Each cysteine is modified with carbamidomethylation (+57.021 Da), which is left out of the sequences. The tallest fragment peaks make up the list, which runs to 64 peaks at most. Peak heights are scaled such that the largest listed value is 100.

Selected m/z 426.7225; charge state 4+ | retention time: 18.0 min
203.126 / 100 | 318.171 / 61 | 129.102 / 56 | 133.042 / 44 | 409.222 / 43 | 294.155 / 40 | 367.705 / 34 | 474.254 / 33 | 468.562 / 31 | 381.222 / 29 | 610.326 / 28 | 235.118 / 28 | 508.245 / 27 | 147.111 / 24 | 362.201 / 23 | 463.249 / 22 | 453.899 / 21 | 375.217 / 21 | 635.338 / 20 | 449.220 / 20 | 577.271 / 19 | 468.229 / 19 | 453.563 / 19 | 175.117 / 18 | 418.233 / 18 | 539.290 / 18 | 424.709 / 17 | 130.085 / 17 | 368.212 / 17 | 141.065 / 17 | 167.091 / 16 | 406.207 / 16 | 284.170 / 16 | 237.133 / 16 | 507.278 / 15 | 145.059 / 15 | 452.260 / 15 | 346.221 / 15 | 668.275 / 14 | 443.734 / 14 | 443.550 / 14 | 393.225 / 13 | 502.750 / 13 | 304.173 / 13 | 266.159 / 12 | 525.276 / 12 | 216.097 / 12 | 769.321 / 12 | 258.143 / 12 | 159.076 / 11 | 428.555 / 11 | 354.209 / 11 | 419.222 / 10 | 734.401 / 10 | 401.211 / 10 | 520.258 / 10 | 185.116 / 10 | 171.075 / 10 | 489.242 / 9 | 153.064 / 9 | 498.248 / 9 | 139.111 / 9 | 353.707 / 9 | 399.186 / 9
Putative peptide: RAHAAQVTCVAASPHK
Assignment confidence: 99%
Other contenders: none
Share of listed intensity explained: 36%
Bonds covered: 10 of 15
Protein: Methylosome protein WDR77 (WDR77, Q9BQA1)
Species: Homo sapiens
Ion assignments: 129.10 = y1-H2O, 130.09 = y1-NH3, 133.04 = immonium C(cam), 147.11 = y1, 266.16 = y2-H2O, 284.17 = y2, 318.17 = b6++, 367.71 = b7++, 381.22 = y3, 409.22 = b8-H2O++, 418.23 = b8++, 489.24 = b9-H2O++, 498.25 = b9++, 507.28 = b5, 539.29 = y5, 610.33 = y6, 635.34 = b6, 734.40 = b7

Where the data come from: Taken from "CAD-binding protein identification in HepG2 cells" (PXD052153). The analysed material came from Homo sapiens. Sample conditions: strain: HepG2; material: cell lysate; genotype: stable expression of FLAG-tagged CAD; treatment: pull-down with bait FLAG-CAD; extract: anti-FLAG M2 affinity purification, on-bead tryptic digest. Digestion of the proteins employed trypsin. For these measurements the instrument was Q Exactive and fragmentation was done by HCD.